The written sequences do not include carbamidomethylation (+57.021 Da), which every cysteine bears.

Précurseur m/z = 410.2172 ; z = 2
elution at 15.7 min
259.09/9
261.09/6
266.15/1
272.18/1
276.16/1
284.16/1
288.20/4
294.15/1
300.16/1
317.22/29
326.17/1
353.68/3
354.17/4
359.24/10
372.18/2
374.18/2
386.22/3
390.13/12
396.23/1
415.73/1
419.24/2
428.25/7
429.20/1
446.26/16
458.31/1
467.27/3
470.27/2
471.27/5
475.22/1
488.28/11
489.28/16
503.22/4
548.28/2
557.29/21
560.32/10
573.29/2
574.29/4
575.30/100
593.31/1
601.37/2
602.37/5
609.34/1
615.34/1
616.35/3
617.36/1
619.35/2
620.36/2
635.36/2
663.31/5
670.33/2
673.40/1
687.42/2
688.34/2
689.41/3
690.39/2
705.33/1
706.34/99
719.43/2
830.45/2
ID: LMEELGK
Estimated confidence: 95%
Other candidates: n/a
Mass error: -1.1 ppm; Intensity explained: 72%; Bond coverage: 4 of 6; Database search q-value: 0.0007; Precursor neutral mass: 818.420 Da; Stretches of unproven order: L5-K7
Peak identities:
* 259.09 = internal EE
* 261.09 = internal ME
* 300.16 = internal ELG
* 317.22 = y3
* 353.68 = y6++
* 354.17 = internal EEL-H2O
* 372.18 = internal EEL
* 374.18 = b3
* 390.13 = internal MEE
* 428.25 = y4-H2O
* 429.20 = internal EELG
* 446.26 = y4
* 475.22 = a4
* 503.22 = b4
* 557.29 = y5-H2O
* 575.30 = y5
* 688.34 = y6-H2O
* 706.34 = y6

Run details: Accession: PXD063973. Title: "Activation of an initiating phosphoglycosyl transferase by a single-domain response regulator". In terms of species, the sample is from Myxococcus xanthus DK 1622. Sample conditions: strain: DK1622 background; material: cells. Peptides were generated by digestion with trypsin. Setup: Orbitrap Exploris 480, HCD.